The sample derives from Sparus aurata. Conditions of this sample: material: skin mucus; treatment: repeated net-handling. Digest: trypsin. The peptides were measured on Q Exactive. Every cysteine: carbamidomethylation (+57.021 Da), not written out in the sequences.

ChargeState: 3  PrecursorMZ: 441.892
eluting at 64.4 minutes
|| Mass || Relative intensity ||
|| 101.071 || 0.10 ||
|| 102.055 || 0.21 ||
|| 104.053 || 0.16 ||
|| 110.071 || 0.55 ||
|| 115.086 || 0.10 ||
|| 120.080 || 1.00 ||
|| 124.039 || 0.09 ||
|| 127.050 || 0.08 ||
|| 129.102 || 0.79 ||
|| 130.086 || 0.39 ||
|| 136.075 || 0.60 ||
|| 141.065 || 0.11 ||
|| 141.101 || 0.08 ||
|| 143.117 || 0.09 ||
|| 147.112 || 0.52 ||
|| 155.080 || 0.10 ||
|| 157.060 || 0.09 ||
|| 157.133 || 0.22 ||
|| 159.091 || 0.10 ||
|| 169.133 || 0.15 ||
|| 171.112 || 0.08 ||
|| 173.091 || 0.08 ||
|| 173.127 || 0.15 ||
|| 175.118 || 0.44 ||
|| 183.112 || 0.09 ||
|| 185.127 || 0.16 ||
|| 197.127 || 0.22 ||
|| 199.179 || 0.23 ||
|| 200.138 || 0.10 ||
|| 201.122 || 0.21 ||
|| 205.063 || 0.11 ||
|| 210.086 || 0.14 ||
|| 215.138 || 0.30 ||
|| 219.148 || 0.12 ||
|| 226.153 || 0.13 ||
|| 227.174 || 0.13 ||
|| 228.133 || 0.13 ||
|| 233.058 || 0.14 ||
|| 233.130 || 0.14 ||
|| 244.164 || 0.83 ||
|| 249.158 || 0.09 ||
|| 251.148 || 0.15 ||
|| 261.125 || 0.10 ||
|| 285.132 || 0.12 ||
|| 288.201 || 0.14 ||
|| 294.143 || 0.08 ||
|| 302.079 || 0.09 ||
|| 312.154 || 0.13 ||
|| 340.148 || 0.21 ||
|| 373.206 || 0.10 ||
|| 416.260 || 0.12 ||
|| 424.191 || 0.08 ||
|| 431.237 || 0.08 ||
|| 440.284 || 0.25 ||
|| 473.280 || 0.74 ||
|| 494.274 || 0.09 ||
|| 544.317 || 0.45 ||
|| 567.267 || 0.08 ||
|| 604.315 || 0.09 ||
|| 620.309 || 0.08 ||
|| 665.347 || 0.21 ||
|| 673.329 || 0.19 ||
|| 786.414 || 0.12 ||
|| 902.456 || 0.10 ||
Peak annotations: 147.112 (y(1) +K), 431.237 (y(3) +FH), 665.347 (y(5) +PH), 129.102 (y(1)-H2O), 130.086 (y(1)-NH3), 302.079 (b(3)-NH3), 104.053 (imm. M), 110.071 (imm. H), 120.080 (imm. F)
Match: NGM[Oxidation]ILNPHFHK
Probability correct: 60%
Runners-up: TVFGDMSTPAGLK 5%
Observed mass: 1322.654 Da